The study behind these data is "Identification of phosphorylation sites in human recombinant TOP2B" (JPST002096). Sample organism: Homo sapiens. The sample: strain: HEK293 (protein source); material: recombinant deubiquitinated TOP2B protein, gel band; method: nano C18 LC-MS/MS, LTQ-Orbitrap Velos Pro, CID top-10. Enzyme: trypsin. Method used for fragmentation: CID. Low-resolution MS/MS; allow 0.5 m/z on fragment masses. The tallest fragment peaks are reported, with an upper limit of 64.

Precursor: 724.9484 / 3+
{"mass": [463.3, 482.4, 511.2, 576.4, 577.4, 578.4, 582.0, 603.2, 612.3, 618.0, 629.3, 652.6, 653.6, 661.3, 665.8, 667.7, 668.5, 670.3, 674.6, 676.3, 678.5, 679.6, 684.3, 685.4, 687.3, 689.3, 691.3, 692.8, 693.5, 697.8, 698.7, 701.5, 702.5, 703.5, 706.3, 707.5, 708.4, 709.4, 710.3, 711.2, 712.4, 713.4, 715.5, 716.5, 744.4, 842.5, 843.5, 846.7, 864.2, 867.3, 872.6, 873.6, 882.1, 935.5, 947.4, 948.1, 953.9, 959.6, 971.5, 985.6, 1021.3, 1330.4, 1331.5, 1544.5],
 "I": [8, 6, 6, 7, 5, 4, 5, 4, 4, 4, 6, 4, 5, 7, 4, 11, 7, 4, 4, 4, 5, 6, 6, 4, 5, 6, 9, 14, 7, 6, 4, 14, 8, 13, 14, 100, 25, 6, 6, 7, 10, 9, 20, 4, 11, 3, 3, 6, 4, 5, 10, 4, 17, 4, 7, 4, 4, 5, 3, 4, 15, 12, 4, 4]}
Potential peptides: {"YFAESDEEEDDVDFAMFN": 0.90}
Mods: none; Chemical formula: C95H125N19O38S; Calculated monoisotopic mass: 2171.8154 Da; Mass error: +3.7 ppm; Explained intensity: 24%; Bond coverage: 10 of 17; Taxon: Homo sapiens; Precursor neutral mass: 2171.823 Da; Order not fixed by the main ion series: Y1-E4, S5-E7, E9-D11
Interpreted peaks:
y4: 482.4
b4: 511.2
y5-NH3: 612.3
y5: 629.3
b11++: 665.8
b12-H2O++: 706.3
b12++: 715.5
y6: 744.4
b7: 842.5
b15++: 882.1
b16++: 947.4
b8: 971.5
b17++: 1021.3
b11: 1330.4
b13: 1544.5